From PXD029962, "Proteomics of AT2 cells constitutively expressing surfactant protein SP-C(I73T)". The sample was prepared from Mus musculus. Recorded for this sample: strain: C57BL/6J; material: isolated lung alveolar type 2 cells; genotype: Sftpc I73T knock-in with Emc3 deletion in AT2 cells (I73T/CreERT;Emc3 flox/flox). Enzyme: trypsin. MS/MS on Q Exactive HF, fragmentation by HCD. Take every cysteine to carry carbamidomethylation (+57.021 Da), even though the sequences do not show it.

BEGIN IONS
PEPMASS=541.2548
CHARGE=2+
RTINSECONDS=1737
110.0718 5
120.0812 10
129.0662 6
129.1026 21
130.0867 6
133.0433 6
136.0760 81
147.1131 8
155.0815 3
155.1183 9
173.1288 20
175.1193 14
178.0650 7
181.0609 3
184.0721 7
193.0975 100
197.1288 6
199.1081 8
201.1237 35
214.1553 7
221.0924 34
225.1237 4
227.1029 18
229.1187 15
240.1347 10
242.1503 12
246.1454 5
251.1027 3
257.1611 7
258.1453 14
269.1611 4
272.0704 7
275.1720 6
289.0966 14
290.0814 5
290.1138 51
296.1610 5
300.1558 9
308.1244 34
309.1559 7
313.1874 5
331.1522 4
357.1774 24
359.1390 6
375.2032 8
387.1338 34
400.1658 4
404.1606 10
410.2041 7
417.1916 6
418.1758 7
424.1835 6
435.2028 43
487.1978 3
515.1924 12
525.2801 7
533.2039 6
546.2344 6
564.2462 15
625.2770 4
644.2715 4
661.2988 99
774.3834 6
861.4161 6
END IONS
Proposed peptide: GYSIPECQK
Posterior probability: 0.99
Formula: C46H72N12O16S
Monoisotopic mass: 1080.4910 Da
Mass error: +3.7 ppm
Share of listed intensity explained: 75%
Observed mass: 1080.495 Da
Marked peaks: 147.1131 is y1, 275.1720 is y2, 435.2028 is y3, 564.2462 is y4, 661.2988 is y5, 331.1522 is y5^2, 774.3834 is y6, 861.4161 is y7, 221.0924 is b2, 308.1244 is b3, 129.1026 is y1-H2O, 130.0867 is y1-NH3, 257.1611 is y2-H2O, 258.1453 is y2-NH3, 417.1916 is y3-H2O, 418.1758 is y3-NH3, 546.2344 is y4-H2O, 644.2715 is y5-NH3, 290.1138 is b3-H2O, 193.0975 is a2, 173.1288 is int SI-CO, 199.1081 is int PE-CO, 201.1237 is int SI, 227.1029 is int PE, 251.1027 is int YS, 272.0704 is int EC-H2O, 289.0966 is int CQ, 290.0814 is int EC, 387.1338 is int PEC, 515.1924 is int PECQ, 133.0433 is imm(C(cam)), 136.0760 is imm(Y)